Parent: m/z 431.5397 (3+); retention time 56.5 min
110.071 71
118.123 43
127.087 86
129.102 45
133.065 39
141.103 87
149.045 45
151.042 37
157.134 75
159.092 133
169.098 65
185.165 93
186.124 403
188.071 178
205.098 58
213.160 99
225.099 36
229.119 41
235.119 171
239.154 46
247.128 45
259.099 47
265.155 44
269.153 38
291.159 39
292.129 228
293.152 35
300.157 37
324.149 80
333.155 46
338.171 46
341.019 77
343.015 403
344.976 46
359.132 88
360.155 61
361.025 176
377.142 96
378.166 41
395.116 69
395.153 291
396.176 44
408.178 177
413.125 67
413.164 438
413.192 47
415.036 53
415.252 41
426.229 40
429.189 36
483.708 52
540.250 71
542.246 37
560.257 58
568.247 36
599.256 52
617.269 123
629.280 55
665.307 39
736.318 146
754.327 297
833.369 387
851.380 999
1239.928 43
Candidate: NVLDPHTSHSW
Confidence: confident
Other possibilities: none in contention
Calculated monoisotopic mass: 1291.5945 Da; Matched intensity: 49%; Cleavages seen: 8 of 10; Species: Homo sapiens; Measured neutral mass: 1291.597 Da; Order taken from the database: N1-V2, T7-S8
Interpreted peaks:
y1+ 205.10
y2+ 292.13
y3+ 429.19
y5+ 617.27
y6+ 754.33
y7+ 851.38
y8++ 483.71
y9++ 540.25
y5-H2O+ 599.26
y6-H2O+ 736.32
y7-H2O+ 833.37
a2+ 186.12
internal VL-CO 185.17
internal VL 213.16
internal SH 225.10
internal LD 229.12
internal PH 235.12
internal PHTSH 560.26
imm H 110.07
imm W 159.09

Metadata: Origin (species): Homo sapiens. Experimental condition: material: primary tumor tissue (large intestine); clinical group: colorectal adenocarcinoma; extract: HLA class I peptides (W6/32 immunoprecipitation). Note that the peptides were measured with no protease digestion. Spectra were acquired on Orbitrap Ascend.